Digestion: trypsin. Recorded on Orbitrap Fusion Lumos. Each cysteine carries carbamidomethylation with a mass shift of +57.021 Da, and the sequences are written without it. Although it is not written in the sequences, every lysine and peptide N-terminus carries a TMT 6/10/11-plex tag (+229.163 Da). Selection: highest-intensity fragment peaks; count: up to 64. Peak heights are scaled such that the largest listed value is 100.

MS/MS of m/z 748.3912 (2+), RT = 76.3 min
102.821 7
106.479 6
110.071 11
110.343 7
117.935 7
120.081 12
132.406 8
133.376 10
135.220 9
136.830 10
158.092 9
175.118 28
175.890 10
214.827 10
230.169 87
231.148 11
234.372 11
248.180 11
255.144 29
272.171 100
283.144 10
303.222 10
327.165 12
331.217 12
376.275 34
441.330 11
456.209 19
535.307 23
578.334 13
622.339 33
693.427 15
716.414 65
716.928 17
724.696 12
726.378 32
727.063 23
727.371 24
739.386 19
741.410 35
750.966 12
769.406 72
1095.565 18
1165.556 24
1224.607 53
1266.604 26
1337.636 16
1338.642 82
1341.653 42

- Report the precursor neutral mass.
  The m/z less the proton mass (1.00728), all multiplied by 2, is 1494.768 Da.

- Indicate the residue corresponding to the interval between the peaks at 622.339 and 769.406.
  The gap comes to 147.067. The residue that fits is phenylalanine (F), residue mass 147.068.

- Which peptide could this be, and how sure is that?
  TGFSFPTQEPR
Probability: 99%
Runners-up: none

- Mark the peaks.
  F immonium 120.081
y_1-NH3+ 158.092
y_1+ 175.118
tag ion 230.169
y_2-NH3+ 255.144
y_2+ 272.171
a_1+ 303.222
int. PTQ 327.165
b_1+ 331.217
int. PTQE 456.209
b_3+ 535.307
b_4+ 622.339
y_6+ 727.371
parent-H2O++ 739.386
a_5+ 741.410
b_5+ 769.406
b_8+ 1095.565
y_10+ 1165.556
b_9+ 1224.607